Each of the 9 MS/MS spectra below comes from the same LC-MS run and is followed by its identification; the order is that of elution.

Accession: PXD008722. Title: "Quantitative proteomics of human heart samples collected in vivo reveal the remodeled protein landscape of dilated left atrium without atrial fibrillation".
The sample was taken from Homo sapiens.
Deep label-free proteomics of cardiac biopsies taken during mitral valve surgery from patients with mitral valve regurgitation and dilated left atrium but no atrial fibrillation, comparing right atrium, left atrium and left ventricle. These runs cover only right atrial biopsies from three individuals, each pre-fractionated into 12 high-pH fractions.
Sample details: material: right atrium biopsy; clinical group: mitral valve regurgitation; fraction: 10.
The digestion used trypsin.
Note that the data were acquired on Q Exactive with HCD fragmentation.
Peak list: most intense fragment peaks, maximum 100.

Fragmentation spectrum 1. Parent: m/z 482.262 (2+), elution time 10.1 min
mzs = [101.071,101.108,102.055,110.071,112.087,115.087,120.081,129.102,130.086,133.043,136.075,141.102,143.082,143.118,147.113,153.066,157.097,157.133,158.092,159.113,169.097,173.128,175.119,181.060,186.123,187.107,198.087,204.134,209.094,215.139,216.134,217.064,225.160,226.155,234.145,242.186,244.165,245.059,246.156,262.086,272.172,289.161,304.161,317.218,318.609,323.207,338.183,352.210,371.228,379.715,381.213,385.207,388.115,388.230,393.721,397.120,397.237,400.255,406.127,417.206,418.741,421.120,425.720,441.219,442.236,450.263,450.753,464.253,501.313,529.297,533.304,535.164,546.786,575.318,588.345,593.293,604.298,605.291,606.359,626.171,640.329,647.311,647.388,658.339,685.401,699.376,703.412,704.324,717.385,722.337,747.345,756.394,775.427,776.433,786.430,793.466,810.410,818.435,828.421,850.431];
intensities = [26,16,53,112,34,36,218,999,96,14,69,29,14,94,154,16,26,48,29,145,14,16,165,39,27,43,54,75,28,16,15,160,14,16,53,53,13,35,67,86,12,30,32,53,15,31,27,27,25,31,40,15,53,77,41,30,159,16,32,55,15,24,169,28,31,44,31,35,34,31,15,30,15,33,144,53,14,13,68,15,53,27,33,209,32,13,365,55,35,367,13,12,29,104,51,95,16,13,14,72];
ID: LKEEM[Oxidation]LGK (prob. 0.99)
Elemental formula: C41H74N10O14S; Share of listed intensity explained: 45%; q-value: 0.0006; Species: Homo sapiens
Peak labels:
y1+: 147.113
y2+: 204.134
y3+: 317.218
y4+: 464.253
y5+: 593.293
y6+: 722.337
y7+: 850.431
y7++: 425.720
b2+: 242.186
b3+: 371.228
b5+: 647.311
y1-H2O+: 129.102
y1-NH3+: 130.086
y2-H2O+: 186.123
y2-NH3+: 187.107
y4-CH4SO+: 400.255
y5-CH4SO+: 529.297
y6-CH4SO+: 658.339
y6-H2O+: 704.324
y7-CH4SO+: 786.430
y7-CH4SO++: 393.721
y7-NH3++: 417.206
b2-NH3+: 225.160
precursor-CH4SO++: 450.263
int EEM[Oxidation]-H2O: 388.115
int EEM[Oxidation]: 406.127
imm. K: 101.108
imm. E: 102.055

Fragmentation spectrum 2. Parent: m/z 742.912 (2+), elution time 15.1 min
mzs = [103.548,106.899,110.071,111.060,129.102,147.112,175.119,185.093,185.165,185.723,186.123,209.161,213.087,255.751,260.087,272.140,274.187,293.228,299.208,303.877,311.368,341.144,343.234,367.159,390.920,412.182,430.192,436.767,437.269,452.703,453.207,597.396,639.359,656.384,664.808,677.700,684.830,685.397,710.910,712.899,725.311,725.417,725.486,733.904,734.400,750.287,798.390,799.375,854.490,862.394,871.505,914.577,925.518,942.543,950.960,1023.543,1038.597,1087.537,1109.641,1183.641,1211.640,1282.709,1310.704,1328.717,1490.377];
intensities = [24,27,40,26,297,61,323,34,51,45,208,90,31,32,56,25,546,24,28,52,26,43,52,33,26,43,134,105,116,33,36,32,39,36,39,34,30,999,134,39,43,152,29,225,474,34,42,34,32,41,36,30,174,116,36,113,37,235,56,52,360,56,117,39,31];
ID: DGSVAIASKPREVR (prob. 0.99)
Elemental formula: C62H109N21O21; Share of listed intensity explained: 60%; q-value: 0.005; Species: Homo sapiens
Peak labels:
y1+: 175.119
y2+: 274.187
y5+: 656.384
y7+: 871.505
y8+: 942.543
y13++: 685.397
b3+: 260.087
b5+: 430.192
b12+: 1211.640
b13+: 1310.704
y5-NH3+: 639.359
y7-NH3+: 854.490
y8-NH3+: 925.518
y9-NH3+: 1038.597
y10-NH3+: 1109.641
b4-H2O+: 341.144
b5-H2O+: 412.182
a12+: 1183.641
a13+: 1282.709
precursor-H2O++: 733.904
precursor-NH3++: 734.400

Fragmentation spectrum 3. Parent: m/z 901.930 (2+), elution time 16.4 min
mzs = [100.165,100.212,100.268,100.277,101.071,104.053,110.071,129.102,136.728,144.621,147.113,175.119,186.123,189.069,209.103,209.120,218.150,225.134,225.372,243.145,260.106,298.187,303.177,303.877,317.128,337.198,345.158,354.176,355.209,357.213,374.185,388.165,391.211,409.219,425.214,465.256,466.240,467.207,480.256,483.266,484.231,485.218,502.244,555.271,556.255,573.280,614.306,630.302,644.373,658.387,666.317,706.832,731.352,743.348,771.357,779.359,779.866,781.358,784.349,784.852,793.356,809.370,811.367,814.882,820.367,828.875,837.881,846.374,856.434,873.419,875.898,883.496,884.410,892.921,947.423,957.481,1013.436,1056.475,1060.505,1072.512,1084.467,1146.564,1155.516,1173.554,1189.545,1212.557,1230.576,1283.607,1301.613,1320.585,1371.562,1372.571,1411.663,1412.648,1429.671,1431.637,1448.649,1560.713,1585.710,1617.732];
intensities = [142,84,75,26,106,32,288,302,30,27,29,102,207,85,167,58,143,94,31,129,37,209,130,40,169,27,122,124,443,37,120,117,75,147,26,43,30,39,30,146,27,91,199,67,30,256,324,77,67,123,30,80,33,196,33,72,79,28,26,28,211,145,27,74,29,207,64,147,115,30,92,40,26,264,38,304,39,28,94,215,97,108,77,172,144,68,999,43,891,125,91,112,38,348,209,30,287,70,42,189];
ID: GKGMQAGTDTLEMQHAK (prob. 0.99)
Elemental formula: C73H123N23O26S2; Share of listed intensity explained: 77%; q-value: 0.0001; Species: Homo sapiens
Peak labels:
y1+: 147.113
y2+: 218.150
y3+: 355.209
y4+: 483.266
y5+: 614.306
y6+: 743.348
y7+: 856.434
y8+: 957.481
y9+: 1072.512
y10+: 1173.554
y11+: 1230.576
y12+: 1301.613
y13+: 1429.671
y14+: 1560.713
y15+: 1617.732
y15++: 809.370
y16++: 873.419
b2+: 186.123
b3+: 243.145
b4+: 374.185
b5+: 502.244
b6+: 573.280
b7+: 630.302
b8+: 731.352
b9+: 846.374
b10+: 947.423
b11+: 1060.505
b12+: 1189.545
b13+: 1320.585
b14+: 1448.649
b15+: 1585.710
b15++: 793.356
b16++: 828.875
y1-H2O+: 129.102
y3-H2O+: 337.198
y4-H2O+: 465.256
y4-NH3+: 466.240
y11-H2O+: 1212.557
y12-H2O+: 1283.607
y13-H2O+: 1411.663
y13-NH3+: 1412.648
y13-NH3++: 706.832
b3-H2O+: 225.134
b5-H2O+: 484.231
b5-NH3+: 485.218
b6-H2O+: 555.271
b6-NH3+: 556.255
b15-H2O++: 784.349
b16-NH3++: 820.367
precursor-H2O++: 892.921
int GM: 189.069
int HA: 209.103
int MQ: 260.106
int GMQ: 317.128
int GMQA: 388.165
imm. Q: 101.071
imm. M: 104.053
imm. H: 110.071
b15-H2O++ 13C: 784.852

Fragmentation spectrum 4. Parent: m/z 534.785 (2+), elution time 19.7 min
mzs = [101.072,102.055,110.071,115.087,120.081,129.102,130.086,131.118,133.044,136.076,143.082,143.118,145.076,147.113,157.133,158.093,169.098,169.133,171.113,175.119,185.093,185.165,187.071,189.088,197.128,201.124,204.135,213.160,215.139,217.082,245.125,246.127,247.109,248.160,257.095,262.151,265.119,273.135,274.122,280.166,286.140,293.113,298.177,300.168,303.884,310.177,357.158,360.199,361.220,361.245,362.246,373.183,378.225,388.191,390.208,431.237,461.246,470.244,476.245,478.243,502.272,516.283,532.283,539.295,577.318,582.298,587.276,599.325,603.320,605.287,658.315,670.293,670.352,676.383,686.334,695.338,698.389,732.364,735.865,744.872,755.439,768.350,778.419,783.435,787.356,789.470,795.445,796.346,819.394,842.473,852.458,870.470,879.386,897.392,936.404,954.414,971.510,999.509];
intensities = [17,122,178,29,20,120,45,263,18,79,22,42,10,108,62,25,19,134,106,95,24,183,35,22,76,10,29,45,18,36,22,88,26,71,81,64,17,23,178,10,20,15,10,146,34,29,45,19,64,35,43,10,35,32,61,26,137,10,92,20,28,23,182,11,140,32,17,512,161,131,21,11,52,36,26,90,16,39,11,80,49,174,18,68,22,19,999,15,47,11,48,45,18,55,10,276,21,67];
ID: LC[Carbamidomethyl]PVPAAGGAR (prob. 0.99)
Elemental formula: C45H77N15O13S; Share of listed intensity explained: 32%; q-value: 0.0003; Species: Homo sapiens
Peak labels:
y1+: 175.119
y4+: 360.199
y5+: 431.237
y6+: 502.272
y7+: 599.325
y7++: 300.168
y8+: 698.389
y9+: 795.445
y10++: 478.243
b2+: 274.122
b4+: 470.244
y1-NH3+: 158.093
y7-NH3+: 582.298
y9-NH3+: 778.419
a2+: 246.127
int C[Carbamidomethyl]PV: 357.158
imm. C(cam): 133.044

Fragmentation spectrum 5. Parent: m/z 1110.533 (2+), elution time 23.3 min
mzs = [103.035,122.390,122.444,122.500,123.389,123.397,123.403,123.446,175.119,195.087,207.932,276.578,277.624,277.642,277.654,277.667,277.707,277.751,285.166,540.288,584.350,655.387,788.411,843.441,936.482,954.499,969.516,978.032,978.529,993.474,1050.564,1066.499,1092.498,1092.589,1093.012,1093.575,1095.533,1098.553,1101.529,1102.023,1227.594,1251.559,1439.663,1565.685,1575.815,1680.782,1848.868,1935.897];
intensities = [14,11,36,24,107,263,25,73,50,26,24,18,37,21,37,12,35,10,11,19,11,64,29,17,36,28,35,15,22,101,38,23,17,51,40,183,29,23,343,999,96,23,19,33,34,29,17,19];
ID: QRSPAPGSPDEEGGAEAPAAGIR (prob. 0.90)
Elemental formula: C91H146N30O35; Share of listed intensity explained: 59%; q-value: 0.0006; Species: Homo sapiens
Peak labels:
y1+: 175.119
y6+: 584.350
y7+: 655.387
y11+: 969.516
y12+: 1098.553
y13+: 1227.594
y15+: 1439.663
y18+: 1680.782
y20+: 1848.868
y21+: 1935.897
b2+: 285.166
b5+: 540.288
b10+: 993.474
b12+: 1251.559
b16+: 1565.685
precursor-H2O++: 1101.529
precursor-NH3++: 1102.023

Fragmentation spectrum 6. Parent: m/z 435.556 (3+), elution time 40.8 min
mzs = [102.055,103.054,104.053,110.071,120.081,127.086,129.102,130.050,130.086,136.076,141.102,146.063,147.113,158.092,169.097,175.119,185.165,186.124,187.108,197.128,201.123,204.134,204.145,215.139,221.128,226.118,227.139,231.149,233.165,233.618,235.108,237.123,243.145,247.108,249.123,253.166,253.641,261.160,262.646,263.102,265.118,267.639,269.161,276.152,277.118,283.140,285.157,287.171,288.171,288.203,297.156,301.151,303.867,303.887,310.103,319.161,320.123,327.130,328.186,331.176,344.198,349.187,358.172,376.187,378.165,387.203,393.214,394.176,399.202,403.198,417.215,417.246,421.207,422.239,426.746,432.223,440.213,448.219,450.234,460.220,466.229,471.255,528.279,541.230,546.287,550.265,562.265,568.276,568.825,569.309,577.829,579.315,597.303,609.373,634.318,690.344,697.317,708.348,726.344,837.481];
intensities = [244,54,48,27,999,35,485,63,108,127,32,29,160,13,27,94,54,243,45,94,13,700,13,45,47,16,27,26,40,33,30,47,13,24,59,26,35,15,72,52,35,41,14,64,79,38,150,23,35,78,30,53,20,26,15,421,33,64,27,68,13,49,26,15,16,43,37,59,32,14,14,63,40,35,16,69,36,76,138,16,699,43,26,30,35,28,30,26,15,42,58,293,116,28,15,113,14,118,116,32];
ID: GKYTFEIFDGK (prob. 0.99)
Elemental formula: C62H89N13O18; Share of listed intensity explained: 72%; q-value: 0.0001; Species: Homo sapiens
Peak labels:
y1+: 147.113
y2+: 204.134
y3+: 319.161
y4+: 466.229
y4++: 233.618
y5+: 579.315
b2+: 186.124
b3+: 349.187
b4+: 450.234
b5+: 597.303
b6+: 726.344
y1-H2O+: 129.102
y1-NH3+: 130.086
y2-NH3+: 187.108
y3-H2O+: 301.151
y4-H2O+: 448.219
y6-H2O+: 690.344
b2-NH3+: 169.097
b3-H2O+: 331.176
b4-H2O+: 432.223
a4+: 422.239
a5+: 569.309
int TF-CO: 221.128
int IF-CO: 233.165
int FD-CO: 235.108
int YT-CO: 237.123
int YT-H2O: 247.108
int TF: 249.123
int IF: 261.160
int FD: 263.102
int YT: 265.118
int FE: 277.118
int FDG: 320.123
int IFD: 376.187
int TFE: 378.165
int KYT: 393.214
int YTFE: 541.230
imm. E: 102.055
imm. F: 120.081
imm. Y: 136.076

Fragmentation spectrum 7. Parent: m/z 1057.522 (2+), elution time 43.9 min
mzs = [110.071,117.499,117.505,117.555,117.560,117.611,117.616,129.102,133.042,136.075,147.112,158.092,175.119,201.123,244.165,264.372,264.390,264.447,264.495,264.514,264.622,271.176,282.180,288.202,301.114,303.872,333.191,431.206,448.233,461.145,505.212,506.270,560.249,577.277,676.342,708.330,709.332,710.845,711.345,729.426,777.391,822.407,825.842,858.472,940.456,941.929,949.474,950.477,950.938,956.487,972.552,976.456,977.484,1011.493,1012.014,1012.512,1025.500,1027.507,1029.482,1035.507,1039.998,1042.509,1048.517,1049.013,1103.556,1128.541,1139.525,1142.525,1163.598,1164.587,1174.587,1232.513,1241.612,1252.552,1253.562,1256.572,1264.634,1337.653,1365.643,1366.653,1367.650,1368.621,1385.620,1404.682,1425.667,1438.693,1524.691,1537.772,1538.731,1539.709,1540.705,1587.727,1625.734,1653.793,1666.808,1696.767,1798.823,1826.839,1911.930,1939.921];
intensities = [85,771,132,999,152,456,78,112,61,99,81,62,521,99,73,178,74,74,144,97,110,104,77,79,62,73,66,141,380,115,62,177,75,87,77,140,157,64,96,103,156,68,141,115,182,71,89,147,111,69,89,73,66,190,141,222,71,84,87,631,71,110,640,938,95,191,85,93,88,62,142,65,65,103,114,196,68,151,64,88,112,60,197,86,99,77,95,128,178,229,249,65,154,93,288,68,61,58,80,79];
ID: LSVTATRENMAYTVEC[Carbamidomethyl]LR (prob. 0.99)
Elemental formula: C88H148N26O30S2; Share of listed intensity explained: 41%; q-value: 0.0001; Species: Homo sapiens
Peak labels:
y1+: 175.119
y2+: 288.202
y3+: 448.233
y4+: 577.277
y5+: 676.342
y6+: 777.391
y7+: 940.456
y8+: 1011.493
y9+: 1142.525
y10+: 1256.572
y11+: 1385.620
b2+: 201.123
b7+: 729.426
b8+: 858.472
b10+: 1103.556
b11+: 1174.587
b12+: 1337.653
b13+: 1438.693
b14+: 1537.772
b15+: 1666.808
b16+: 1826.839
b17+: 1939.921
y1-NH3+: 158.092
y2-NH3+: 271.176
y3-NH3+: 431.206
y4-NH3+: 560.249
y12-NH3+: 1524.691
y13-NH3+: 1625.734
y14-NH3+: 1696.767
b3-H2O+: 282.180
b13-H2O++: 710.845
b13-NH3++: 711.345
a17+: 1911.930
precursor-H2O++: 1048.517
precursor-NH3++: 1049.013
imm. C(cam): 133.042
imm. Y: 136.075

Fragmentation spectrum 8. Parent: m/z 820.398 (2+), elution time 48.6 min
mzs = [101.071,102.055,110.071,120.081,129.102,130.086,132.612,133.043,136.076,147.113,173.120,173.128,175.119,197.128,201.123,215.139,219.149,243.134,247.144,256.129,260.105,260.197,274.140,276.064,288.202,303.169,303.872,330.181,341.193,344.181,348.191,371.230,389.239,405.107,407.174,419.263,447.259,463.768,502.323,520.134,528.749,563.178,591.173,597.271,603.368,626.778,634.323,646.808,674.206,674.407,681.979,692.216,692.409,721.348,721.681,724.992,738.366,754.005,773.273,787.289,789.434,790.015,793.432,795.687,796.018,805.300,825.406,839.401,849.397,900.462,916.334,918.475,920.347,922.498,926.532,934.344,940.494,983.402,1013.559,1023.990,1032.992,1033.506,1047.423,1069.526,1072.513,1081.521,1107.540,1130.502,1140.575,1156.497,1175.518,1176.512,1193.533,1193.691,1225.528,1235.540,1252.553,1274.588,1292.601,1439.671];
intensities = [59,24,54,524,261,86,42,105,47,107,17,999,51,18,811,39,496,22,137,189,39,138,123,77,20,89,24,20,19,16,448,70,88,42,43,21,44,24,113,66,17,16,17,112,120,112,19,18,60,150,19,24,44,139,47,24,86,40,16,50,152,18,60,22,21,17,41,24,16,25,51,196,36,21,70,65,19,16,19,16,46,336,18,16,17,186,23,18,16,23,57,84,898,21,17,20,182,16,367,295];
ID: TVFVC[Carbamidomethyl]DEDATLELK (prob. 0.99)
Elemental formula: C71H114N16O26S; Share of listed intensity explained: 75%; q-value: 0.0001; Species: Homo sapiens
Peak labels:
y1+: 147.113
y2+: 260.197
y3+: 389.239
y4+: 502.323
y5+: 603.368
y6+: 674.407
y7+: 789.434
y8+: 918.475
y9+: 1033.506
y10+: 1193.533
y10++: 597.271
y11+: 1292.601
y11++: 646.808
y12+: 1439.671
b2+: 201.123
b3+: 348.191
b4+: 447.259
y1-H2O+: 129.102
y1-NH3+: 130.086
y3-H2O+: 371.230
y8-H2O+: 900.462
y10-H2O+: 1175.518
y10-NH3+: 1176.512
y11-H2O+: 1274.588
b3-H2O+: 330.181
a2+: 173.128
a4+: 419.263
int TL-H2O: 197.128
int TL: 215.139
int VF-CO: 219.149
int LE: 243.134
int VF: 247.144
int VC[Carbamidomethyl]: 260.105
int C[Carbamidomethyl]D: 276.064
int TLE: 344.181
int C[Carbamidomethyl]DE: 405.107
int FVC[Carbamidomethyl]: 407.174
int C[Carbamidomethyl]DED: 520.134
imm. E: 102.055
imm. F: 120.081
imm. C(cam): 133.043

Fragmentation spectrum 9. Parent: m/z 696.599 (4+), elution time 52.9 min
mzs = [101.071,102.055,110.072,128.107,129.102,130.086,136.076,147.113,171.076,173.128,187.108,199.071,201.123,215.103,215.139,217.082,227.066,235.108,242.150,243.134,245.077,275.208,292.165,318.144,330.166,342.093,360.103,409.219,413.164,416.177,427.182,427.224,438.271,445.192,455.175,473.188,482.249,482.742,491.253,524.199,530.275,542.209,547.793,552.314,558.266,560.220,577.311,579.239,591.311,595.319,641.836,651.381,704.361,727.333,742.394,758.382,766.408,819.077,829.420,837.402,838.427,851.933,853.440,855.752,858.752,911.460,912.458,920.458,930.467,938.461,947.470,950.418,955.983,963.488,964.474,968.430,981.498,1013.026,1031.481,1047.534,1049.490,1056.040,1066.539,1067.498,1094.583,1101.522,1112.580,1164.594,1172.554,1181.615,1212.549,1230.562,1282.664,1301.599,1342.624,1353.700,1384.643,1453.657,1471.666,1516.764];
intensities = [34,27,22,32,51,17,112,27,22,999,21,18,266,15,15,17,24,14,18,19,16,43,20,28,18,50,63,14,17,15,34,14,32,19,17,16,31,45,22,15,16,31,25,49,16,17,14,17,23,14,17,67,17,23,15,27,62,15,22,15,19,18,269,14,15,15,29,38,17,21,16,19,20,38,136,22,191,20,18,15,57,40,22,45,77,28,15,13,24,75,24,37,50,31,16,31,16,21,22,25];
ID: SLEDDISLAHSVYATSLQSDVNYKK (prob. 0.99)
Elemental formula: C121H191N31O44; Share of listed intensity explained: 80%; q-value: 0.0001; Species: Homo sapiens
Peak labels:
y1+: 147.113
y2+: 275.208
y3+: 438.271
y4+: 552.314
y5+: 651.381
y6+: 766.408
y7+: 853.440
y7++: 427.224
y8+: 981.498
y8++: 491.253
y9+: 1094.583
y9++: 547.793
y10+: 1181.615
y10++: 591.311
y11+: 1282.664
y11++: 641.836
y12+: 1353.700
y13+: 1516.764
y15++: 851.933
y16++: 920.458
y17++: 955.983
y19++: 1056.040
y19+++: 704.361
y20++: 1112.580
b2+: 201.123
b3+: 330.166
b4+: 445.192
b5+: 560.220
y1-H2O+: 129.102
y1-NH3+: 130.086
y8-H2O+: 963.488
y8-NH3+: 964.474
y8-H2O++: 482.249
y8-NH3++: 482.742
y10-NH3+: 1164.594
y16-H2O++: 911.460
y17-NH3++: 947.470
y19-NH3++: 1047.534
b4-H2O+: 427.182
b5-H2O+: 542.209
a2+: 173.128
int SV: 187.108
int DV: 215.103
int LE-CO: 215.139
int ED-CO: 217.082
int ED-H2O: 227.066
int YA: 235.108
int LQ: 242.150
int LE: 243.134
int ED: 245.077
int YK: 292.165
int EDD-H2O: 342.093
int EDD: 360.103
int SLAH: 409.219
int SDVN: 416.177
int LEDD: 473.188
imm. Q: 101.071
imm. E: 102.055
imm. H: 110.072
imm. Y: 136.076